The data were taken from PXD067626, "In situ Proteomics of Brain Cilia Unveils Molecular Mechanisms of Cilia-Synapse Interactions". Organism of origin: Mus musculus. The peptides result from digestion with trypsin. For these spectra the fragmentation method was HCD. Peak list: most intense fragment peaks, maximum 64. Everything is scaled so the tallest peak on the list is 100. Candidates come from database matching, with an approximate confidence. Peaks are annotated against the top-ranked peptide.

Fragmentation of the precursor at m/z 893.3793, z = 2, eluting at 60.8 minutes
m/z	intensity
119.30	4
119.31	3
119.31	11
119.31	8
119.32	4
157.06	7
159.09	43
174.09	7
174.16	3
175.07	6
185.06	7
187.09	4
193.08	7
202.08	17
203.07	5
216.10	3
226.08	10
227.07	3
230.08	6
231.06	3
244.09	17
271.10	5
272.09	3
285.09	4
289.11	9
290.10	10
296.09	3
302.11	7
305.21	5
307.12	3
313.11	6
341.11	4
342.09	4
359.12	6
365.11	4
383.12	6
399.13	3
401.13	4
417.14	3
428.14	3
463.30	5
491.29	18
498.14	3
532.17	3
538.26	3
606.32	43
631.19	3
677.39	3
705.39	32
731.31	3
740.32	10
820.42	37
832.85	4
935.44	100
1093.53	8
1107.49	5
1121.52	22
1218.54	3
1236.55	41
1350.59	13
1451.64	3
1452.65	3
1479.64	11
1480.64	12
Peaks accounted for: y2+ +SS (193.08); y3+ +N (307.12); b1+ +(tmtpro)-W (491.29); b2+ +D (606.32); b3+ +V (705.39); b4+ +D (820.42); b5+ +D (935.44); b6+ +W (1121.52); b7+ +D (1236.55); b8+ +N (1350.59); b9+ +E (1479.64); y2-H2O+ (175.07); y3-H2O+ (289.11); y3-NH3+ (290.10); b7-H2O+ (1218.54); a1+ (463.30); a3+ (677.39); a6+ (1093.53); a9+ (1451.64); internal-NS-CO (174.09); internal-NS (202.08); internal-DD-CO (203.07); internal-NE-CO (216.10); internal-NE-H2O (226.08); internal-DN (230.08); internal-DD (231.06); internal-NE (244.09); internal-DW (302.11); internal-DNE-H2O (341.11); internal-DNE (359.12); internal-DDW (417.14); internal-DDWD (532.17); immonium W (159.09); tag ion (305.21); a9+ M+1 (1452.65); b9+ M+1 (1480.64)
Rank 1: (tmtpro)-WDVDDWDNENSS, 99%
Modified residues: a TMTpro tag on the N-terminus; Formula: C70[13C]7H105N17[15N]2O30; Calculated monoisotopic mass: 1784.7450 Da; Share of listed intensity explained: 80%; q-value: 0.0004; From protein: Spectrin beta chain, non-erythrocytic 1 (Sptbn1, Q62261); Protein positions: 25-36; Precursor neutral mass: 1784.744 Da; Cleavage: one end was not made by the enzyme